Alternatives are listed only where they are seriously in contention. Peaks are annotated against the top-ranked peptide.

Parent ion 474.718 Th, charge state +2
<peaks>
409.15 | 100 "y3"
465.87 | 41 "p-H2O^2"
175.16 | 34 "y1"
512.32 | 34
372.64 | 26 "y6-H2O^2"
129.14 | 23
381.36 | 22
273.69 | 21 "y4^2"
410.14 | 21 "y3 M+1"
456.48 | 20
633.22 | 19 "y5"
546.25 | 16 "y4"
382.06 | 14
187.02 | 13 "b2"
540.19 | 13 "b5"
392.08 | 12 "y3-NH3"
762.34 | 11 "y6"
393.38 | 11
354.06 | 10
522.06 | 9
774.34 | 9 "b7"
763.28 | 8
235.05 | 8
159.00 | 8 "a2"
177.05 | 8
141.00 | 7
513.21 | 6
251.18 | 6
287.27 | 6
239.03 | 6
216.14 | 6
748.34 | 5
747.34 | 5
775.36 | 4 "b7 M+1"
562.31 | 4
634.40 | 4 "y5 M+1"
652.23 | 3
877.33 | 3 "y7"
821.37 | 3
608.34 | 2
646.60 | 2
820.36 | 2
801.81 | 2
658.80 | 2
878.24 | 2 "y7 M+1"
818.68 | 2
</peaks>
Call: ADESHPHR (very strong, 99%)
PTMs: none; Monoisotopic mass: 947.4209 Da; Matched intensity: 60%; Backbone bonds with an ion: 6 of 7; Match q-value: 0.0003; From protein: Myotubularin-related protein 5 (Sbf1, Q6ZPE2); Protein positions: 455-462; Taxon: Mus musculus; Measured neutral mass: 947.421 Da; Stretches of unproven order: P6-H7

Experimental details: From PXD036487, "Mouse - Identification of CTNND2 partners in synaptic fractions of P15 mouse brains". The biological source of the sample is Mus musculus. The sample: strain: Swiss; material: brain synaptic membrane fraction; time: postnatal day 15. Peptides were generated by digestion with trypsin. Recorded with HCD fragmentation (instrument: Orbitrap Fusion). Expect fragment mass errors of up to 0.5 m/z.